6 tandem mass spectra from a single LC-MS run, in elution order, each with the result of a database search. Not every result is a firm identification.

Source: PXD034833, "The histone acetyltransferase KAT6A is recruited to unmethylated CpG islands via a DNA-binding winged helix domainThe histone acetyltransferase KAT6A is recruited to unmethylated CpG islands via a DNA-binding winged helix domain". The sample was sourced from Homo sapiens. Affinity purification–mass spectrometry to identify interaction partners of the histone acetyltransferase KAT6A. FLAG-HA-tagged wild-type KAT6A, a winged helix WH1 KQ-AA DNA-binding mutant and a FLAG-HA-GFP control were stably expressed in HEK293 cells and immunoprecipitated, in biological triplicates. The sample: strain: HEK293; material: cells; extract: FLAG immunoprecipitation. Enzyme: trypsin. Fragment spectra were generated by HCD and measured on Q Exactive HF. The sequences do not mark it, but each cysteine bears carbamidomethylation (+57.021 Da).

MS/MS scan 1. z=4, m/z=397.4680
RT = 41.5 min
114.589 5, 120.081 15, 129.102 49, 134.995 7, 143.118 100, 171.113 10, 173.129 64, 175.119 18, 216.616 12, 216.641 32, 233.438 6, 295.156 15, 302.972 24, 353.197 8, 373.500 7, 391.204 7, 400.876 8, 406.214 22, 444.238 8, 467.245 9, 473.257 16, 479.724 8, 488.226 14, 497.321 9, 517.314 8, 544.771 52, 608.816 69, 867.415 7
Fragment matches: 175.119 is y1 | 295.156 is y4 2+ | 488.226 is y7 2+ | 544.771 is y8 2+ | 608.816 is y9 2+ | 406.214 is y9 3+ | 171.113 is b2 | 143.118 is a2
Top hit: GISIKLQEEERER (near certain, 99%)

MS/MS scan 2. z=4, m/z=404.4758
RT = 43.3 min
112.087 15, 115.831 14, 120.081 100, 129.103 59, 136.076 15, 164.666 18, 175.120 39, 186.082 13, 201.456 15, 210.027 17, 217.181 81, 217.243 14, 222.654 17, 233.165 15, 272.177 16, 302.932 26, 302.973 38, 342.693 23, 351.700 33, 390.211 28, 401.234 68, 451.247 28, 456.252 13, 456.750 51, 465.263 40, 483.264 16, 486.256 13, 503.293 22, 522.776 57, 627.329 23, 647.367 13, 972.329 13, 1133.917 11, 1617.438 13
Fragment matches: 175.120 is y1 | 222.654 is y3 2+ | 351.700 is y5 2+ | 401.234 is y6 2+ | 465.263 is y7 2+ | 522.776 is y8 2+ | 342.693 is y5-H2O 2+ | 456.750 is y7-NH3 2+ | 112.087 is imm. R-NH3
Top hit: IKETVDQVEELRR (near certain, 98%)

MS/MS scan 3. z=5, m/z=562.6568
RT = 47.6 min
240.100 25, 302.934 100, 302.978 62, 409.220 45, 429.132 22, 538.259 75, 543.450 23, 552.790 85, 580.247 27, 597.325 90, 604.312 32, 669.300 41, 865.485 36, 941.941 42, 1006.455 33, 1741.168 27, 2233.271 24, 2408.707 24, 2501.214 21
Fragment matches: 409.220 is y3 | 538.259 is y4 | 669.300 is y5 | 941.941 is b15 2+ | 1006.455 is b16 2+
Top hit: KRPYNSMYETREPTEEEMEAYR (toss-up, 60%)

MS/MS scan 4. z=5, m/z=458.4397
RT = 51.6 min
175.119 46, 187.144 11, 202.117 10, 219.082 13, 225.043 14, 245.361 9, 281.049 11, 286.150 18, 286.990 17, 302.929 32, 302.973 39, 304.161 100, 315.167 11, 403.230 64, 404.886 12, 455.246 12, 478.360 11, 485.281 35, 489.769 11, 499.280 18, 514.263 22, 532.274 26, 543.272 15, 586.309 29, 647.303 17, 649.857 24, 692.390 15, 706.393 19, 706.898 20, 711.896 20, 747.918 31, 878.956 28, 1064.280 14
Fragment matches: 175.119 is y1 | 304.161 is y2 | 403.230 is y3 | 202.117 is y3 2+ | 532.274 is y4 | 647.303 is y5 | 315.167 is b3 | 543.272 is b5 | 649.857 is b12 2+ | 706.393 is b13 2+ | 878.956 is b16 2+ | 586.309 is b16 3+ | 286.150 is y2-H2O | 514.263 is y4-H2O | 747.918 is b14-H2O 2+ | 706.898 is b13 2+ isotope
Top hit: KADIDLTKRAGELTEDEVER (very likely, 90%)

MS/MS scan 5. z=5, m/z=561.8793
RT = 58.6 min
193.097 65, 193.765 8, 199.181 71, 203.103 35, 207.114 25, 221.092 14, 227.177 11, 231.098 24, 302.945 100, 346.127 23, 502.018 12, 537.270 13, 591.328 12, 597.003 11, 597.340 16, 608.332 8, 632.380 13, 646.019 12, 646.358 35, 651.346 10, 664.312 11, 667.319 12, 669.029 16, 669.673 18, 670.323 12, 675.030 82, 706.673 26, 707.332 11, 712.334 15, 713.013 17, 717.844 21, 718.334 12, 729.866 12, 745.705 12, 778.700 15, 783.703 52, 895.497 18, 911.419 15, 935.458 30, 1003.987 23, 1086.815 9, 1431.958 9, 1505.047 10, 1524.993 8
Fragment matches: 632.380 is y5 | 935.458 is y8 | 667.319 is y11 2+ | 717.844 is y12 2+ | 911.419 is y15 2+ | 1003.987 is y17 2+ | 712.334 is y18 3+ | 783.703 is y20 3+ | 227.177 is b2 | 199.181 is a2 | 346.127 is internal TED
Top hit: LITEDVQGKNCLTNFHGMDLTRDK (very likely, 90%)

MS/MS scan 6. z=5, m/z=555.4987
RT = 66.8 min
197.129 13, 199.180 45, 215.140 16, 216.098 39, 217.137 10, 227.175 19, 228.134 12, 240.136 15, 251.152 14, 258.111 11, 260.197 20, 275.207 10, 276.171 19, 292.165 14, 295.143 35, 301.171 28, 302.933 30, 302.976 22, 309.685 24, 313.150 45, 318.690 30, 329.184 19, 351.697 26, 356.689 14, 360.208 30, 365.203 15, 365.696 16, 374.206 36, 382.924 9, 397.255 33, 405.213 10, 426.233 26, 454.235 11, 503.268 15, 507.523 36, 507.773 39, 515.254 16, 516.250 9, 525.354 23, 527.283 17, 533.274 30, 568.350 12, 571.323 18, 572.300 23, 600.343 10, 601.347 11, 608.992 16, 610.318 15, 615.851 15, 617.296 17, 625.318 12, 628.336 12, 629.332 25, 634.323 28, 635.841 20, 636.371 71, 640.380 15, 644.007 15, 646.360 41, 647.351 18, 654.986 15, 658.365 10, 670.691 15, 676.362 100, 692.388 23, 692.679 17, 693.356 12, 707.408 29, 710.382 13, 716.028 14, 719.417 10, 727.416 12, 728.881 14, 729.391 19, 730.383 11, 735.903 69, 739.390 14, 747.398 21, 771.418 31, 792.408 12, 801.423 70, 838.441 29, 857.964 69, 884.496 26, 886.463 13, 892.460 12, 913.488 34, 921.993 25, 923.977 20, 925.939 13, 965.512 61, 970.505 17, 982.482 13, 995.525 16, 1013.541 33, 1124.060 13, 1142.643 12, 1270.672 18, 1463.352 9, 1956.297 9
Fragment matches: 260.197 is y2 | 397.255 is y3 | 525.354 is y4 | 640.380 is y5 | 771.418 is y6 | 884.496 is y7 | 1013.541 is y8 | 571.323 is y9 2+ | 1270.672 is y10 | 635.841 is y10 2+ | 692.388 is y11 2+ | 735.903 is y12 2+ | 801.423 is y13 2+ | 857.964 is y14 2+ | 921.993 is y15 2+ | 965.512 is y16 2+ | 644.007 is y16 3+ | 676.362 is y17 3+ | 276.171 is b2 | 405.213 is b3 | 533.274 is b4 | 646.360 is b5 | 747.398 is b6 | 374.206 is b6 2+ | 995.525 is y8-H2O | 792.408 is y13-H2O 2+ | 515.254 is b4-H2O | 516.250 is b4-NH3 | 628.336 is b5-H2O | 629.332 is b5-NH3 | 729.391 is b6-H2O | 730.383 is b6-NH3 | 365.203 is b6-H2O 2+ | 365.696 is b6-NH3 2+ | 913.488 is b8-H2O | 197.129 is internal LT-H2O | 215.140 is internal LT | 216.098 is internal SQ | 251.152 is internal HL | 258.111 is internal EQ | 295.143 is internal PSQ-H2O | 313.150 is internal PSQ | 329.184 is internal SQI | 426.233 is internal PSQI
Top hit: FKEQLTPSQIMSLEKEIMDKHLK (near certain, 99%)